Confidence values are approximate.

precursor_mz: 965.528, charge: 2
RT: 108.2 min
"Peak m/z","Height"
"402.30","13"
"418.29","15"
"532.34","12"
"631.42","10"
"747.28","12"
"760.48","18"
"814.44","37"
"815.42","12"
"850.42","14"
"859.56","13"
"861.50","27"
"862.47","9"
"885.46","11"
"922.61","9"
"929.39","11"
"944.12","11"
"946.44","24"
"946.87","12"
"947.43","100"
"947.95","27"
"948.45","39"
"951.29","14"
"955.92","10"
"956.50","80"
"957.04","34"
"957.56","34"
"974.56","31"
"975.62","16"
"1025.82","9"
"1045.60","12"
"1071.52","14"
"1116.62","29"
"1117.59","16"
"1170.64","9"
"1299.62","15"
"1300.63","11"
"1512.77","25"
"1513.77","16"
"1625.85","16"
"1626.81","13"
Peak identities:
* 402.30 = y3
* 418.29 = b1
* 532.34 = b2
* 631.42 = b3
* 760.48 = b4
* 814.44 = y7
* 815.42 = y7 isotope
* 859.56 = b5
* 885.46 = y8
* 974.56 = b6
* 975.62 = b6 isotope
* 1045.60 = b7
* 1071.52 = y10
* 1116.62 = b8
* 1117.59 = b8 isotope
* 1170.64 = y11
* 1299.62 = y12
* 1300.63 = y12 isotope
* 1512.77 = y14
* 1513.77 = y14 isotope
Candidate peptides:
  [iTRAQ8plex]-LNVEVDAAPTVDLNR (0.99)
Elemental formula: C76[13C]7H140N23[15N]O28; Calculated mass: 1929.0474 Da; Intensity explained: 40%; Bonds covered: 9 of 14; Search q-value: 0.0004; From protein: Keratin, type I cuticular Ha1 (KRT31, Q15323); Protein positions: 209-223; Taxon: Homo sapiens; Stretches of unproven order: P9-D12, L13-R15

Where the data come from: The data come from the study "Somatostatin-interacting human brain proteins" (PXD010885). Sampled organism(s): Homo sapiens. Sample conditions: material: brain frontal lobe extract; clinical group: non-dementia postmortem; extract: streptavidin affinity capture eluate with biotinylated somatostatin peptide baits; mixed baits: SST28, SST14, SST14Δ7–10 control. The enzyme used for digestion was trypsin. The fragmentation method was CID, and the measurements were made on Orbitrap Fusion ETD. Low-resolution MS/MS; allow 0.5 m/z on fragment masses.